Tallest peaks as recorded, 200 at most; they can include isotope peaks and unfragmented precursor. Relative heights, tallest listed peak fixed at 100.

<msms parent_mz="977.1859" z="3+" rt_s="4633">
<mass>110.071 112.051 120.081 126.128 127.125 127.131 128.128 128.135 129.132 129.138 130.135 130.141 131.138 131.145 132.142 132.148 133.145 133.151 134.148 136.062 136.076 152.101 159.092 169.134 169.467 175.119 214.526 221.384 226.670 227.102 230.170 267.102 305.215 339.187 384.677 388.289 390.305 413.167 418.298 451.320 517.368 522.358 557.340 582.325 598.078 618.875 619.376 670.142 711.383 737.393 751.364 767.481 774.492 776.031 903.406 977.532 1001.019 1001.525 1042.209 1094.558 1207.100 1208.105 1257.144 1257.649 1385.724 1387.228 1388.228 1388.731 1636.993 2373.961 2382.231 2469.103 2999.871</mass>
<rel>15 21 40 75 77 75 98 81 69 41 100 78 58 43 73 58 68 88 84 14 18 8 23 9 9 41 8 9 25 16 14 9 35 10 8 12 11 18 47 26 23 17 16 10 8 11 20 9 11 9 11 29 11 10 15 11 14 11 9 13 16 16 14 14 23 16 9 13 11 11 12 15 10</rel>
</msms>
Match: [+304.2071]-IVPEGEWGQFMDALREPLPATLR
Confidence: 90%
Next best: none in contention
PTMs: a TMTpro tag on the N-terminus; Explained intensity: 73%; Bonds covered: 7 of 22; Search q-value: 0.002; From protein: RNA cytosine C(5)-methyltransferase NSUN2 (NSUN2, Q08J23); Species: Homo sapiens; Precursor neutral mass: 2928.536 Da; Order not shown by the fragments: P3-E6, W7-D12, A13-E16, P17-L18, P19-L22
Annotation:
175.12	y1
557.34	y5
767.48	y7
618.88	y11 2+
1001.02	y17 2+
1207.10	y21 2+
418.30	b1
517.37	b2
390.31	a1
413.17	PEGE internal
120.08	F immonium
159.09	W immonium
305.22	whole tag
126.13	reporter
127.13	reporter
127.13	reporter
128.13	reporter
128.14	reporter
129.13	reporter
129.14	reporter
130.14	reporter
130.14	reporter
131.14	reporter
131.15	reporter
132.14	reporter
132.15	reporter
133.15	reporter
133.15	reporter
134.15	reporter
1001.53	y17 2+ M+1

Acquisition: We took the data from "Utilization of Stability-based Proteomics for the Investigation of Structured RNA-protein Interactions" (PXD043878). The biological material was derived from Homo sapiens. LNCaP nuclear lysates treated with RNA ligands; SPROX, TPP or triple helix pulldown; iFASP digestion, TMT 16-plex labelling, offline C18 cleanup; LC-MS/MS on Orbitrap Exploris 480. The sample: strain: LNCaP; material: nuclear lysate. The protease used was trypsin. The mass spectrometer used was Orbitrap Exploris 480, with HCD as the fragmentation method.